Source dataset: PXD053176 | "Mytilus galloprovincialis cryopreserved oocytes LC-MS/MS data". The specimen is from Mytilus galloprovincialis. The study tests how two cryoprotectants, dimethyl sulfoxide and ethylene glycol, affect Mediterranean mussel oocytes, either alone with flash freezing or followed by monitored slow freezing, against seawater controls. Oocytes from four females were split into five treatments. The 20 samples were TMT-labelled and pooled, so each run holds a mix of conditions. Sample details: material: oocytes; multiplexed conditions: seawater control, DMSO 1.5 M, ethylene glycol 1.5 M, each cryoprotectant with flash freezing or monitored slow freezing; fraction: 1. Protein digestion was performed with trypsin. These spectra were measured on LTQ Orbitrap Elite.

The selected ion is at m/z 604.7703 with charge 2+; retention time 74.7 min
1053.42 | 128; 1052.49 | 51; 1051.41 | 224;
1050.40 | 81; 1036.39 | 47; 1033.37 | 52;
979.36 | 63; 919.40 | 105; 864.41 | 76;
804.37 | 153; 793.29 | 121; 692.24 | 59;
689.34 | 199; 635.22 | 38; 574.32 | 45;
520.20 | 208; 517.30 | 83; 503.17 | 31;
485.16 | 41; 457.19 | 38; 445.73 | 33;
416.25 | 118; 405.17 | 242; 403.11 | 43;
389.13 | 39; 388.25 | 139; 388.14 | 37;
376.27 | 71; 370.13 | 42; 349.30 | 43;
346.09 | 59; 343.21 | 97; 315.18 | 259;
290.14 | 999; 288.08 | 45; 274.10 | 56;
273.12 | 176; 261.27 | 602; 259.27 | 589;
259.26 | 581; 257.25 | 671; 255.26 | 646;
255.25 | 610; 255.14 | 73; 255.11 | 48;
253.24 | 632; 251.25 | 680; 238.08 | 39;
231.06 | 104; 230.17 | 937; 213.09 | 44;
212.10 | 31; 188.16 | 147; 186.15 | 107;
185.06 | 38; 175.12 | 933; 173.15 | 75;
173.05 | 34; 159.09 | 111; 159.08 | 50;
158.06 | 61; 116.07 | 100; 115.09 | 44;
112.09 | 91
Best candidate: (+229.16)-WTGDDDDR
Reliability: 0.99
Cleavages seen: 7 of 7; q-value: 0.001; Taxon: Mytilus galloprovincialis; Measured neutral mass: 1207.526 Da; Order taken from the database: none
Peak labels: y1 = 175.12 | y2 = 290.14 | y3 = 405.17 | y4 = 520.20 | y5 = 635.22 | y6 = 692.24 | y7 = 793.29 | b1 = 416.25 | b2 = 517.30 | b3 = 574.32 | b4 = 689.34 | b5 = 804.37 | b6 = 919.40 | y2-NH3 = 273.12 | y3-NH3 = 388.14 | y4-NH3 = 503.17 | a1 = 388.25 | TGD internal = 274.10 | GDD internal = 288.08 | DDD internal = 346.09 | TGDD internal = 389.13 | GDDD internal = 403.11 | Imm-R-NH3 = 112.09 | Imm-W = 159.09 | tag ion = 230.17